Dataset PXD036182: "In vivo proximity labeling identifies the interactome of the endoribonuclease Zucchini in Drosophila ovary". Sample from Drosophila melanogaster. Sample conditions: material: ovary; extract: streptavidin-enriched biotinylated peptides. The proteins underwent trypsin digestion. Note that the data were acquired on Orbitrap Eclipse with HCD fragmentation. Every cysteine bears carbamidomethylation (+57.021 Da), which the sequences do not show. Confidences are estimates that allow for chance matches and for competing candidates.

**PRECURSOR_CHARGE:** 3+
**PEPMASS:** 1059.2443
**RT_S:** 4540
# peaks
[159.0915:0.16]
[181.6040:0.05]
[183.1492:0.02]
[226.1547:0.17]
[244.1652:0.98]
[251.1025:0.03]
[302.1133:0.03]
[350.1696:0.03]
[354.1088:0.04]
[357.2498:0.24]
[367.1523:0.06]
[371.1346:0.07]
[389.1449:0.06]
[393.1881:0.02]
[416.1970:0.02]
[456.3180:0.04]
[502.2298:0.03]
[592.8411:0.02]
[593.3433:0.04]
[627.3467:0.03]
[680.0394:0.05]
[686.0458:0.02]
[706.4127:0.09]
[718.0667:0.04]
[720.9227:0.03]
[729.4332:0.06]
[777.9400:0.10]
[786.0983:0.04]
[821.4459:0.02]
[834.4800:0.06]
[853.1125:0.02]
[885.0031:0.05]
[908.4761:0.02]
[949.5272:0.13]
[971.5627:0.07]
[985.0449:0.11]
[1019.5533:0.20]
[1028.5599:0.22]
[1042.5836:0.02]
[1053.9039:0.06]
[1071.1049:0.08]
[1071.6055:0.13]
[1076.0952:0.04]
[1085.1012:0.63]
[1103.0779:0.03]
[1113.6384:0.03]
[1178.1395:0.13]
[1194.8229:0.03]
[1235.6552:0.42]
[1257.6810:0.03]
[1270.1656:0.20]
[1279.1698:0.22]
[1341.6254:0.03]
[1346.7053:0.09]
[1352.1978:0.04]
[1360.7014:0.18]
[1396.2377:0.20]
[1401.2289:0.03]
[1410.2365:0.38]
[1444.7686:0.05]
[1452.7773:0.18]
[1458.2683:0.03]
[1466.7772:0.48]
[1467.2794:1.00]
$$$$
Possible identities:
- FVIRNIVEAAAVRDITEASIWDSYVLPK: firm
Modified residues: none | Mass error: +1.0 ppm | Explained intensity: 82% | Cleavages seen: 16 of 27 | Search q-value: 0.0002 | Precursor neutral mass: 3174.711 Da | Order not fixed by the main ion series: F1-E8, V12-D14, P27-K28
Identified fragments: {"immonium W": 159.09, "y(2)-H2O+": 226.15, "y(2)+": 244.17, "internal-SY": 251.10, "internal-WD": 302.11, "internal-SYV": 350.17, "y(3)+": 357.25, "internal-WDS-H2O": 371.13, "internal-WDS": 389.14, "y(4)+": 456.32, "internal-SIWD": 502.23, "b(11)++": 592.84, "y(6)+": 706.41, "b(14)++": 777.94, "y(7)+": 821.45, "b(15)++": 834.48, "b(16)++": 885.00, "b(17)++": 949.53, "b(8)+": 971.56, "b(18)++": 985.04, "b(19)-H2O++": 1019.55, "b(19)++": 1028.56, "b(20)-H2O++": 1076.10, "b(20)++": 1085.10, "y(20)++": 1103.08, "b(10)+": 1113.64, "b(21)++": 1178.14, "b(22)++": 1235.66, "b(23)-H2O++": 1270.17, "b(23)++": 1279.17, "b(24)-NH3++": 1352.20, "b(24)++": 1360.70, "b(25)-H2O++": 1401.23, "b(25)++": 1410.24, "b(26)-NH3++": 1458.27, "b(26)++": 1466.78, "b(26)++ M+1": 1467.28}